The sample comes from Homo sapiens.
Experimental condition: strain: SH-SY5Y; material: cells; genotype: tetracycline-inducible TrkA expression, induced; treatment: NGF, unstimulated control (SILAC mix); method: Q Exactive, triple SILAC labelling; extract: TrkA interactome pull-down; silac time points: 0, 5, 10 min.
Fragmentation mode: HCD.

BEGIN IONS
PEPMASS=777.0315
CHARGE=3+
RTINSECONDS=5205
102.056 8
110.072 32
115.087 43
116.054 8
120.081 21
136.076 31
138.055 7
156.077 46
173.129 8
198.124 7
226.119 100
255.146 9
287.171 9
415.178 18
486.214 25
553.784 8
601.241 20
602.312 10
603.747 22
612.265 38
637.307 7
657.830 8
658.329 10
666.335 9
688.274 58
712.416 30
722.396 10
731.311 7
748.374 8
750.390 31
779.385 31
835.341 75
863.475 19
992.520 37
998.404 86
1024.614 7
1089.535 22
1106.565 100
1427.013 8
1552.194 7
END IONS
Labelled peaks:
| m/z | ion |
|---|---|
| 156.077 | y1 +H |
| 255.146 | y2 +V |
| 415.178 | y3 +C(+57.02) |
| 486.214 | y4 +A |
| 601.241 | y5 +D |
| 688.274 | y6 +S |
| 835.341 | y7 +F |
| 998.404 | y8 +Y |
| 612.265 | y10^2 +PQ |
| 637.307 | b7 |
| 750.390 | b8 +I |
| 863.475 | b9 +I |
| 992.520 | b10 +E |
| 1106.565 | b11 +N |
| 553.784 | b11^2 |
| 602.312 | b12^2 +P |
| 666.335 | b13^2 +Q |
| 603.747 | y10-NH3^2 |
| 1089.535 | b11-NH3 |
| 657.830 | b13-NH3^2 |
| 722.396 | a8 |
| 198.124 | int. PQ-CO |
| 226.119 | int. PQ |
| 102.056 | imm E |
| 110.072 | imm H |
| 120.081 | imm F |
| 136.076 | imm Y |
| 658.329 | b13-NH3^2 13C |
Suggested sequence: GSGLQGHIIENPQYFSDAC(+57.02)VH (firm)
Modified residues: carbamidomethylation on C19; Calculated monoisotopic mass: 2328.0593 Da; Mass error: +5.7 ppm; Bond coverage: 14 of 20; Organism: Homo sapiens; Residues the ladder does not order: G1-H7